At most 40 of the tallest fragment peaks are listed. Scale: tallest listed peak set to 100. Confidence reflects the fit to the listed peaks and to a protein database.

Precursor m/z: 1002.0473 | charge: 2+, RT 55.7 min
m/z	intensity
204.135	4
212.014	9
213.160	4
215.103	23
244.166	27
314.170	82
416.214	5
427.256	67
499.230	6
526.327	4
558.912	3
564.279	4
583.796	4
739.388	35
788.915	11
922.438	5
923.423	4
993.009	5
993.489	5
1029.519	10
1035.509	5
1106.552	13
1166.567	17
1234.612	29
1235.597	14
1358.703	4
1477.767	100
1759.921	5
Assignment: DVVLVPTLHDTAGELAQPK
Certainty: fairly high
Theoretical neutral mass: 2002.0735 Da
Mass error: +3.3 ppm
Explained intensity: 78%
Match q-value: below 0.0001
Source protein: nitrate reductase (quinone) (narG, Q577B4)
Measured neutral mass: 2002.080 Da
Residues the ladder does not order: D1-V2, P6-L8, D10-Q17, P18-K19
Fragment matches: [(213.160, "internal VL"), (215.103, "b2"), (244.166, "y2"), (314.170, "b3"), (427.256, "b4"), (526.327, "b5"), (564.279, "internal PTLHD"), (583.796, "y11++"), (739.388, "y14++"), (788.915, "y15++"), (1029.519, "y10"), (1166.567, "y11"), (1477.767, "y14"), (1759.921, "b17")]

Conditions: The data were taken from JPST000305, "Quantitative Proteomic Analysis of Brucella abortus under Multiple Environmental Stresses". The biological material was derived from Brucella abortus. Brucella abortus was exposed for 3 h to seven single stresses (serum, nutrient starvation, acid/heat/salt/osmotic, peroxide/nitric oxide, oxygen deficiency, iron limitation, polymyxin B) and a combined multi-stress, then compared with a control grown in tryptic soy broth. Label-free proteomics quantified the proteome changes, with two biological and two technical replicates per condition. Recorded for this sample: strain: 104-M; material: cells. Proteins were digested with trypsin. Measured on Q Exactive.